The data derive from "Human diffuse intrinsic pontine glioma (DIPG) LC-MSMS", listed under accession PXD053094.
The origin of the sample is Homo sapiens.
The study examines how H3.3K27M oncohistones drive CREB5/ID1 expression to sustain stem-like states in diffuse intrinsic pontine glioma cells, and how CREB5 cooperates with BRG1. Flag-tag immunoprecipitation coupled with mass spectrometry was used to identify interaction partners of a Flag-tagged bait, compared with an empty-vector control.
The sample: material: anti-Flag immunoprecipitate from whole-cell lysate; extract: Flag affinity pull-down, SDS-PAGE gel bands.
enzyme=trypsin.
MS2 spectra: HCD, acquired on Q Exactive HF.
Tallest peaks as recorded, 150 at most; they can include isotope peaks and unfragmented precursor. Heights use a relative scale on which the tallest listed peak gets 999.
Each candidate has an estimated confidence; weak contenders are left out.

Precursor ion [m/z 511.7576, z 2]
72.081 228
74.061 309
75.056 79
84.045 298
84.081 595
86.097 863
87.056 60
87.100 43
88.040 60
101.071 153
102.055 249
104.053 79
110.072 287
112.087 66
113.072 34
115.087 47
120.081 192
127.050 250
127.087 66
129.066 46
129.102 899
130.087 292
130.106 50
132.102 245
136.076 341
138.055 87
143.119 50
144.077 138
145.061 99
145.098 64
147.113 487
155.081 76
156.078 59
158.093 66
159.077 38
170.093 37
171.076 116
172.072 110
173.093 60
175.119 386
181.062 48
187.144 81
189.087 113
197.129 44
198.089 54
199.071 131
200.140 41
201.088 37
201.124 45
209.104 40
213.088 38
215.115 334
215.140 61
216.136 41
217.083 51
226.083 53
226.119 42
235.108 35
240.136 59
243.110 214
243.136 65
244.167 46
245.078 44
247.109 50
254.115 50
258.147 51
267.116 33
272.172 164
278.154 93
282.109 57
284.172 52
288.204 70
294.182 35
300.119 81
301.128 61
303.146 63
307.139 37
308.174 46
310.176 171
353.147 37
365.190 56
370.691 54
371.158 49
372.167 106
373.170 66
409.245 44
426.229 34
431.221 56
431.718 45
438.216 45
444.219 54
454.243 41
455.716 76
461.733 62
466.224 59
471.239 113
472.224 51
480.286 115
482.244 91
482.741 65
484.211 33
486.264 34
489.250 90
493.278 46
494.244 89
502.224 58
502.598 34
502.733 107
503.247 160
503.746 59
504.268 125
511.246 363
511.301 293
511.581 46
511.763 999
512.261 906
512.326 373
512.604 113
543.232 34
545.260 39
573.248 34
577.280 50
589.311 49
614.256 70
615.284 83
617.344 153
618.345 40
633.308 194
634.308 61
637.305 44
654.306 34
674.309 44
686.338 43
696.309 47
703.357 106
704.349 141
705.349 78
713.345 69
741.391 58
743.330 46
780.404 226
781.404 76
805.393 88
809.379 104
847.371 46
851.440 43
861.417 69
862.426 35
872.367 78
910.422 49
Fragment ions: 147.113: y(1) +K, 310.176: y(2) +Y, 409.245: y(3) +V, 480.286: y(4) +A, 617.344: y(5) +H, 780.404: y(6) +Y, 851.440: y(7) +A, 426.229: y(7)++, 172.072: b(1) +(+57.02)-N, 243.110: b(2) +A, 543.232: b(4) +YH, 614.256: b(5) +A, 713.345: b(6) +V, 129.102: y(1)-H2O, 130.087: y(1)-NH3, 226.083: b(2)-NH3, 696.309: b(6)-NH3, 144.077: a(1), 215.115: a(2), 503.247: prec-NH3++, 308.174: int(HAV), 372.167: int(AYH), 471.239: int(YHAV), 72.081: imm(V), 84.081: imm(K-NH3), 87.056: imm(N), 110.072: imm(H), 136.076: imm(Y), 130.106: y(1)-H2O isotope, 503.746: prec-NH3++ isotope, 618.345: y(5) isotope, 781.404: y(6) isotope
Plausible peptides: {"(+57.02)-NAYHAVYK": "85%", "none of these": "15%"}
Chemical formula: C47H67N13O13
Monoisotopic mass: 1021.4981 Da
Precursor error: +2.5 ppm
Intensity explained: 31%
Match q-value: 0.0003
Measured neutral mass: 1021.501 Da
Residues the ladder does not order: none